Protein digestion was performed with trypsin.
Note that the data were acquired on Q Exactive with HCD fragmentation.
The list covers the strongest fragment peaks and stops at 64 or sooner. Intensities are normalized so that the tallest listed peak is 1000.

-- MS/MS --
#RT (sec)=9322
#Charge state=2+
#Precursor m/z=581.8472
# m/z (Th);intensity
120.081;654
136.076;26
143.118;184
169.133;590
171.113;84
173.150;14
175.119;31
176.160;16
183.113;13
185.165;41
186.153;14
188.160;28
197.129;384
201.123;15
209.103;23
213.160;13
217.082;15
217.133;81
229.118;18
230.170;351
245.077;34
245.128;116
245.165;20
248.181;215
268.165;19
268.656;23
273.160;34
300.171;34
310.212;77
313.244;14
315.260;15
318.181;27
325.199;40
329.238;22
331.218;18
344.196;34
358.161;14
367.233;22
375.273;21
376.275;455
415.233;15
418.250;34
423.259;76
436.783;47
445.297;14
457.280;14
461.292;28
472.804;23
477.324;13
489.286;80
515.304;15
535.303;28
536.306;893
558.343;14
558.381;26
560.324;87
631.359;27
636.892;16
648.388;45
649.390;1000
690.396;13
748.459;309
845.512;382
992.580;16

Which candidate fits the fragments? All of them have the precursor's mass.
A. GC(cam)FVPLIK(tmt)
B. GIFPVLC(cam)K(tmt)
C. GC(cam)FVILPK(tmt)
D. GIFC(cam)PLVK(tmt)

Answer: B

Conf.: near certain
What each peak is: 120.081 [imm(F)]; 143.118 [a2]; 169.133 [PV-CO internal]; 171.113 [b2]; 185.165 [VL-CO internal]; 197.129 [PV internal]; 213.160 [VL internal]; 217.133 [FP-CO internal]; 230.170 [intact tag]; 245.128 [FP internal]; 300.171 [b3-H2O]; 310.212 [PVL internal]; 318.181 [b3]; 344.196 [FPV internal]; 376.275 [y1]; 415.233 [b4]; 423.259 [y5++]; 457.280 [IFPV internal]; 536.306 [y2]; 649.390 [y3]; 748.459 [y4]; 845.512 [y5]; 992.580 [y6]